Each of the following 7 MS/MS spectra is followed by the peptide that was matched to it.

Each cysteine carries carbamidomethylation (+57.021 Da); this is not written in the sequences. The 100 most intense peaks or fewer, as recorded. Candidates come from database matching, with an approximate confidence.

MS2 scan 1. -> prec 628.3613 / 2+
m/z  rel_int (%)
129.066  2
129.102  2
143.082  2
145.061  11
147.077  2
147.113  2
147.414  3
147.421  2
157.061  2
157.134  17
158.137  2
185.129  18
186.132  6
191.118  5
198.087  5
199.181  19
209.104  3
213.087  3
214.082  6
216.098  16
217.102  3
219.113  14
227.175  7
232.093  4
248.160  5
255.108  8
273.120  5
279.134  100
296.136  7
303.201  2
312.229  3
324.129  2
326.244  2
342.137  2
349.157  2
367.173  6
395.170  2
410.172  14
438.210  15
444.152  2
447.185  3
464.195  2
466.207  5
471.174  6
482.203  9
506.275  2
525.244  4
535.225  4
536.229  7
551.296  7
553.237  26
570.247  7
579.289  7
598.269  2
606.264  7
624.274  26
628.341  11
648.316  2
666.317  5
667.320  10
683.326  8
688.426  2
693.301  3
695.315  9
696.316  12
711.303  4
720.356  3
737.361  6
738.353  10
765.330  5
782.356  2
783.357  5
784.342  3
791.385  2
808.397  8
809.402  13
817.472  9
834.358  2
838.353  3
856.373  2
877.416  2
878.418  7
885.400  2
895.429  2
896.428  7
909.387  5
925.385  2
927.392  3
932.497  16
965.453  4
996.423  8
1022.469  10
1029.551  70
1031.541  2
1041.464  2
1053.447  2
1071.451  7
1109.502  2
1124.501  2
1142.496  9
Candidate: ILPDEEVLVTK, probability 99%
Modifications: none | Calculated mass: 1254.7071 Da | Explained intensity: 17% | Backbone bonds with an ion: 6 of 10 | Residues the ladder does not order: E6-V9
What each peak is: 129.102 y1-H2O, 147.113 y1, 199.181 a2, 227.175 b2, 248.160 y2, 506.275 y9-H2O^2, 688.426 y6, 817.472 y7, 932.497 y8, 1029.551 y9

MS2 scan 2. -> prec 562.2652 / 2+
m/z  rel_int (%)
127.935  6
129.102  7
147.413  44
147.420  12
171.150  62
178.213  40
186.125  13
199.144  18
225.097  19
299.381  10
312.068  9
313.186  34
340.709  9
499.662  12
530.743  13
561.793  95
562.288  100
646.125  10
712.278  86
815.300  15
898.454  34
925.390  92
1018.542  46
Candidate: VVNVACSCSK, probability 90%
Modifications: only the fixed ones | Calculated mass: 1122.5162 Da | Explained intensity: 38% | Backbone bonds with an ion: 3 of 9 | Source protein: ADP-ribosyl cyclase/cyclic ADP-ribose hydrolase (LOC113505767, A0A7E5WU66) | Protein positions: 634-643 | Taxon: Trichoplusia ni | Residues the ladder does not order: A5-K10
What each peak is: 129.102 y1-H2O, 171.150 a2, 199.144 b2, 313.186 b3, 712.278 y6, 925.390 y8

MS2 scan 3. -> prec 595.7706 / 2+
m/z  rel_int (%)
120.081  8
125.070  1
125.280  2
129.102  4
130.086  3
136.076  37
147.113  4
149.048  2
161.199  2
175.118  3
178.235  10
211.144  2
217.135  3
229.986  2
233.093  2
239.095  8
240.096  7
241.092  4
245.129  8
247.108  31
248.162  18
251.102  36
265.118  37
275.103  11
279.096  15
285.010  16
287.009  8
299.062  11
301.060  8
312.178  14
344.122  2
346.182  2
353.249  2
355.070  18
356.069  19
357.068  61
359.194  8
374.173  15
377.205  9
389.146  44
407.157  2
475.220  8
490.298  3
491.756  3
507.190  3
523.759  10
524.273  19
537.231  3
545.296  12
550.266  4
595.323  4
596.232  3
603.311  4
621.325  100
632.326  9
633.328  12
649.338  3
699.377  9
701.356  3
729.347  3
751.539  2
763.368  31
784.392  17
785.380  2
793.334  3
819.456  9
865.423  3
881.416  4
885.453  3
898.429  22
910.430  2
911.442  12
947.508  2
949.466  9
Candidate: EYNYPFETK, probability 99%
Modifications: none | Calculated mass: 1189.5292 Da | Explained intensity: 46% | Backbone bonds with an ion: 7 of 8 | Source protein: Small RNA 2'-O-methyltransferase (LOC113494504, A0A7E5VK56) | Protein positions: 489-497 | Taxon: Trichoplusia ni | Residues the ladder does not order: E1-Y2
What each peak is: 120.081 F immonium, 129.102 y1-H2O, 130.086 y1-NH3, 136.076 Y immonium, 147.113 y1, 217.135 PF-CO internal, 245.129 PF internal, 248.162 y2, 265.118 a2, 275.103 b2-H2O, 359.194 y3-H2O, 374.173 PFE internal, 377.205 y3, 389.146 b3-H2O, 407.157 b3, 475.220 PFET internal, 524.273 y4, 603.311 y5-H2O, 621.325 y5, 784.392 y6, 881.416 y7-NH3, 898.429 y7

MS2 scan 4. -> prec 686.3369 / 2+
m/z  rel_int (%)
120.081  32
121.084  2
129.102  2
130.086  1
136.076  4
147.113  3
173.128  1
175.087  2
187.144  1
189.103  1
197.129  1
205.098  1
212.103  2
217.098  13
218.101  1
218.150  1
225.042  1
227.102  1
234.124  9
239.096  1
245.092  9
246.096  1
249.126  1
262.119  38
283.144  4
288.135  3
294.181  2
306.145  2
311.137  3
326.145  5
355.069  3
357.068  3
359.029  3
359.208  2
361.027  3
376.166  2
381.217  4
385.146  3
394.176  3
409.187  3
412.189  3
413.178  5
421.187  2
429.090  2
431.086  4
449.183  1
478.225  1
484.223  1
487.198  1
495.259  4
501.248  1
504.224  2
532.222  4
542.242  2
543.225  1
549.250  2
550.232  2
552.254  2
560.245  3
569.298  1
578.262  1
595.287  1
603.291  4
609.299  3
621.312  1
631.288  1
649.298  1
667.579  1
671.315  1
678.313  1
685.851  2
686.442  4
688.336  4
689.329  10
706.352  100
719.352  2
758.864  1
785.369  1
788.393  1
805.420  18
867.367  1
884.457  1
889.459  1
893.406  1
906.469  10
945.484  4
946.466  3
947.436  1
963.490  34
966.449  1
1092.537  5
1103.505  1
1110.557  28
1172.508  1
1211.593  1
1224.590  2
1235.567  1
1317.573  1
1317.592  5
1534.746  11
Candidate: FNFGTVPNNSFK, probability 99%
Modifications: none | Calculated mass: 1370.6619 Da | Explained intensity: 73% | Backbone bonds with an ion: 10 of 11 | Source protein: Nuclear pore complex protein Nup153 (LOC113506133, A0A7E5WVF1) | Protein positions: 730-741 | Taxon: Trichoplusia ni | Residues the ladder does not order: F1-N2
What each peak is: 120.081 F immonium, 121.084 F immonium isotope, 129.102 y1-H2O, 130.086 y1-NH3, 147.113 y1, 197.129 VP internal, 205.098 FG internal, 212.103 PN internal, 234.124 a2, 245.092 b2-NH3, 246.096 b2-NH3 isotope, 262.119 b2, 288.135 FGT-H2O internal, 294.181 y2, 306.145 FGT internal, 326.145 PNN internal, 381.217 y3, 409.187 b3, 413.178 PNNS internal, 449.183 b4-NH3, 478.225 y4-NH3, 495.259 y4, 549.250 b5-H2O, 550.232 b5-NH3, 560.245 PNNSF internal, 609.299 y5, 649.298 b6-NH3, 688.336 y6-H2O, 689.329 y6-NH3, 706.352 y6, 788.393 y7-NH3, 805.420 y7, 906.469 y8, 945.484 y9-H2O, 946.466 y9-NH3, 963.490 y9, 1110.557 y10

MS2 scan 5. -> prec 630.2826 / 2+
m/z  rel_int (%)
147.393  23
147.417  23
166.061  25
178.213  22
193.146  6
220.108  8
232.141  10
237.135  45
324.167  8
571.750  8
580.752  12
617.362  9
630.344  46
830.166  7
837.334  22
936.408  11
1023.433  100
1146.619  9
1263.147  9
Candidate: VHSVGWSCDGR, probability 99%
Modifications: only the fixed ones | Calculated mass: 1258.5513 Da | Explained intensity: 54% | Backbone bonds with an ion: 5 of 10 | Residues the ladder does not order: G5-D9, G10-R11
What each peak is: 232.141 y2, 237.135 b2, 324.167 b3, 571.750 y10-H2O^2, 580.752 y10^2, 837.334 y7, 936.408 y8, 1023.433 y9

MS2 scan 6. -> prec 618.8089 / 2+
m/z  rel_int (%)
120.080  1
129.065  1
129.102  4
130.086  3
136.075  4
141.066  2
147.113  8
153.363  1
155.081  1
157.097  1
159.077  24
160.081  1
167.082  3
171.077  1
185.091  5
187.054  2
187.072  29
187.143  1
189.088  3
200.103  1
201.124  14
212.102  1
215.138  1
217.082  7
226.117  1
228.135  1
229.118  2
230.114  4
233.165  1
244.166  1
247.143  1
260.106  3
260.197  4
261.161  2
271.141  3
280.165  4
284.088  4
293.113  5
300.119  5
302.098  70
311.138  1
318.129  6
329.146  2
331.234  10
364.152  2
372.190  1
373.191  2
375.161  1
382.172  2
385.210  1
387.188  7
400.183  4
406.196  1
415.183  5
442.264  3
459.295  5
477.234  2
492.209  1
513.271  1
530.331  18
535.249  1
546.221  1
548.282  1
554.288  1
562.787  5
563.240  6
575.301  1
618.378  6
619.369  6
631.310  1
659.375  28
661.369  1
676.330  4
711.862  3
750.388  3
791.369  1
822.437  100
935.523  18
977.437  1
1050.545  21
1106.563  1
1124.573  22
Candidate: DADIYEAQALK, probability 99%
Modifications: none | Calculated mass: 1235.6034 Da | Explained intensity: 75% | Backbone bonds with an ion: 9 of 10 | Source protein: Lysophospholipid acyltransferase 5 (LOC113496162, A0A7E5VRY8) | Protein positions: 211-221 | Taxon: Trichoplusia ni | Residues the ladder does not order: D1-A2
What each peak is: 129.102 y1-H2O, 130.086 y1-NH3, 136.075 Y immonium, 147.113 y1, 159.077 a2, 160.081 a2 isotope, 187.072 b2, 200.103 AQ internal, 201.124 DI-CO internal, 229.118 DI internal, 260.197 y2, 271.141 AQA internal, 284.088 b3-H2O, 293.113 YE internal, 302.098 b3, 311.138 EAQ-H2O internal, 329.146 EAQ internal, 331.234 y3, 364.152 YEA internal, 387.188 a4, 400.183 EAQA internal, 406.196 IYE internal, 415.183 b4, 442.264 y4-NH3, 459.295 y4, 477.234 IYEA internal, 492.209 YEAQ internal, 530.331 y5, 659.375 y6, 822.437 y7, 935.523 y8, 1050.545 y9

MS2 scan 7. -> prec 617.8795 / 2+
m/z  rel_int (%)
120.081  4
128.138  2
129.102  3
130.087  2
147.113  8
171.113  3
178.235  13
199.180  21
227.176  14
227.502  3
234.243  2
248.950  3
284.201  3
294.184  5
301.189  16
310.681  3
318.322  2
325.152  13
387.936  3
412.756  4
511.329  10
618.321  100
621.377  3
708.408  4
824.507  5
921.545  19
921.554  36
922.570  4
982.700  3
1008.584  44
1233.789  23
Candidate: LLSPNAKPLPGK, probability 99%
Modifications: none | Calculated mass: 1233.7445 Da | Explained intensity: 44% | Backbone bonds with an ion: 6 of 11 | Source protein: RNA helicase (LOC113500580, A0A7E5W9R2) | Protein positions: 99-110 | Taxon: Trichoplusia ni | Residues the ladder does not order: N5-K7, P8-L9, P10-G11
What each peak is: 129.102 y1-H2O, 130.087 y1-NH3, 147.113 y1, 199.180 a2, 227.176 b2, 301.189 y3, 412.756 y8^2, 511.329 y5, 621.377 PNAKPL internal, 824.507 y8, 921.554 y9, 1008.584 y10

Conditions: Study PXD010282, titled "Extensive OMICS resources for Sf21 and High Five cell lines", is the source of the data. The study's record names Spodoptera frugiperda and Trichoplusia ni. The digestion used trypsin. The peak lists were processed by MaxQuant, which moves fragments of known charge to their 1+ m/z.